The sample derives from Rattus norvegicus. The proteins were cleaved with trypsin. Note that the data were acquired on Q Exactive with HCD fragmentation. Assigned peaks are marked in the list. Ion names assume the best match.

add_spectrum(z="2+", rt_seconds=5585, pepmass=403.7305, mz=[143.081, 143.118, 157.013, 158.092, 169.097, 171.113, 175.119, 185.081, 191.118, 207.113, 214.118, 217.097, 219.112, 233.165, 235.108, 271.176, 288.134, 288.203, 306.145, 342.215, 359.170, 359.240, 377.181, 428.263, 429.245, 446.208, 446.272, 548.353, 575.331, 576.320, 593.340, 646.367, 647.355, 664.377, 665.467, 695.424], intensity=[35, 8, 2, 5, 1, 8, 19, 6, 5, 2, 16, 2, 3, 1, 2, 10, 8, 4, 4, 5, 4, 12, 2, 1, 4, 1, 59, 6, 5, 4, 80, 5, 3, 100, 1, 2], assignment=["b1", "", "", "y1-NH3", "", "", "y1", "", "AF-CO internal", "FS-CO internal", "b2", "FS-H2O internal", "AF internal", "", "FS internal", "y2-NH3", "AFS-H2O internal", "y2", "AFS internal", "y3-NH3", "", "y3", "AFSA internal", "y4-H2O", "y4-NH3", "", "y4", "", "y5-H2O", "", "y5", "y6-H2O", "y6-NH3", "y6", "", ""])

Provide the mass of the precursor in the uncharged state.
805.446 Da; that is (m/z − 1.00728) times 2.

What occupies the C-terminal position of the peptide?
That is arginine (R).

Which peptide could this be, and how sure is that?
[Carbamyl]-VAFSALR (fairly high, 85%); or something else (very low, 15%)

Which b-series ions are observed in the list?
b1 and b2.